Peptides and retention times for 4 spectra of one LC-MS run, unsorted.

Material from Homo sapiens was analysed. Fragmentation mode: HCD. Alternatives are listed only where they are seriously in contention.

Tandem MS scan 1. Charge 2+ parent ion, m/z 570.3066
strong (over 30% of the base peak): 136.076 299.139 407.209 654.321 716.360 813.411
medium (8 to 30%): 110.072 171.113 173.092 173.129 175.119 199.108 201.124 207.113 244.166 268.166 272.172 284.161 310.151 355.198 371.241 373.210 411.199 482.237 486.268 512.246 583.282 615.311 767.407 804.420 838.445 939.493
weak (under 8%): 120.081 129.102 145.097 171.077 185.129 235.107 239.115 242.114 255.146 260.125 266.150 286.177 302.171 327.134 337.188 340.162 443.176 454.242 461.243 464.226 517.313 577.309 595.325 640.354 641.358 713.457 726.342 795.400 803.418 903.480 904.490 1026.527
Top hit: LSTALAATTHPG
Estimated confidence: confident, 99%
Labelled peaks: y2 at 173.092, y3 at 310.151, y4 at 411.199, y5 at 512.246, y6 at 583.282, y7 at 654.321, y8 at 767.407, y9 at 838.445, y10 at 939.493, y11 at 1026.527, b2 at 201.124, b3 at 302.171, b4 at 373.210, y10-18^2 at 461.243, b3-18 at 284.161, b4-18 at 355.198, a2 at 173.129, internal STA-18 at 242.114, internal STA at 260.125, internal TAL-18 at 268.166, internal TAL at 286.177, internal TTH at 340.162, Imm-H at 110.072
tR = 34.6 min

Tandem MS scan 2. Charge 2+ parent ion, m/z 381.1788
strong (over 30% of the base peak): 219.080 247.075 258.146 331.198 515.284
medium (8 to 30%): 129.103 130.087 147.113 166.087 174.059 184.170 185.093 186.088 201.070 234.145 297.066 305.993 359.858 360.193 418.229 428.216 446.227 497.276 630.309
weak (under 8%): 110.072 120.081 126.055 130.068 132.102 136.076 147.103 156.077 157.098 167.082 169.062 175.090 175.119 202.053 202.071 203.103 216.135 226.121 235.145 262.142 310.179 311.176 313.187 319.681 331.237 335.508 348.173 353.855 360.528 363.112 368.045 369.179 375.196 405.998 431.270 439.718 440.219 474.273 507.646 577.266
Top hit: MDPSPSK
Estimated confidence: confident, 99%
Labelled peaks: y1 at 147.113, y2 at 234.145, y3 at 331.198, y4 at 418.229, y5 at 515.284, y5^2 at 258.146, y6 at 630.309, b2 at 247.075, y1-18 at 129.103, y1-17 at 130.087, y2-18 at 216.135, y3-18 at 313.187, y5-18 at 497.276, a2 at 219.080, internal PS-28 at 157.098, internal PS-18 at 167.082, internal PS at 185.093, internal PSPS at 369.179
tR = 22.5 min

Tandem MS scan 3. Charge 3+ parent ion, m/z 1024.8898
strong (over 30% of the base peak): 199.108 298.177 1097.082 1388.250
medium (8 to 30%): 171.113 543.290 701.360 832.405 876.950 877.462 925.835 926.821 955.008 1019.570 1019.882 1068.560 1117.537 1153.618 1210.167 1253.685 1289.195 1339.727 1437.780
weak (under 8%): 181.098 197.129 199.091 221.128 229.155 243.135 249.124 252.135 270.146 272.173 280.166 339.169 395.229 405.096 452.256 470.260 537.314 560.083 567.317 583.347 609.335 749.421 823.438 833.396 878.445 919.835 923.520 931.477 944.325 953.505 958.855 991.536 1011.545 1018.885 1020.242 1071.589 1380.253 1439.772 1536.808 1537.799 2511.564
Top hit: TPVPTASLLGNLRPPSLLQGEVMGTPSSPR
Estimated confidence: confident, 99%
Labelled peaks: y2 at 272.173, y5 at 543.290, y7 at 701.360, y8 at 832.405, y9 at 931.477, y11 at 1117.537, y17^2 at 876.950, y18^2 at 955.008, y19^2 at 1011.545, y20^2 at 1068.560, y21^2 at 1097.082, y22^2 at 1153.618, y23^2 at 1210.167, y24^2 at 1253.685, y25^2 at 1289.195, y26^2 at 1339.727, y27^2 at 1388.250, y27^3 at 925.835, y28^2 at 1437.780, y28^3 at 958.855, b2 at 199.108, b3 at 298.177, b4 at 395.229, b6 at 567.317, b21^2 at 1071.589, b2-18 at 181.098, b3-18 at 280.166, b8-18 at 749.421, a2 at 171.113, precursor-18^3 at 1018.885, internal PV at 197.129, internal PTA-18 at 252.135, internal PTA at 270.146, internal PTASL at 470.260, internal PTASLL at 583.347
tR = 61.8 min

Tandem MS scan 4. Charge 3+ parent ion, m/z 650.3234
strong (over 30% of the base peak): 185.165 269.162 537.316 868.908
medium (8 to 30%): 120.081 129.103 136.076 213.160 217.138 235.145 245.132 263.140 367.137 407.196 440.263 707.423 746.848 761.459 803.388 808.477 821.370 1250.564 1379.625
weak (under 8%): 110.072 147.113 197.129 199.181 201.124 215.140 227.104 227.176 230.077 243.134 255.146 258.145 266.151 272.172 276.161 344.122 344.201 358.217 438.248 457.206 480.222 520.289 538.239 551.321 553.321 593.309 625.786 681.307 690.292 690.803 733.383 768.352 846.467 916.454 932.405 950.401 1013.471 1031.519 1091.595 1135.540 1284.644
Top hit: VIMLLEDGKEPWMMEK
Estimated confidence: confident, 99%
Labelled peaks: y1 at 147.113, y3 at 407.196, y4 at 538.239, y6 at 821.370, y9 at 1135.540, y10 at 1250.564, y10^2 at 625.786, y12^2 at 746.848, y13^2 at 803.388, y14^2 at 868.908, b2 at 213.160, b3 at 344.201, y1-18 at 129.103, y2-18 at 258.145, y7-18 at 932.405, y11-18^2 at 681.307, y15-18^2 at 916.454, a2 at 185.165, internal IML at 358.217
tR = 55.1 min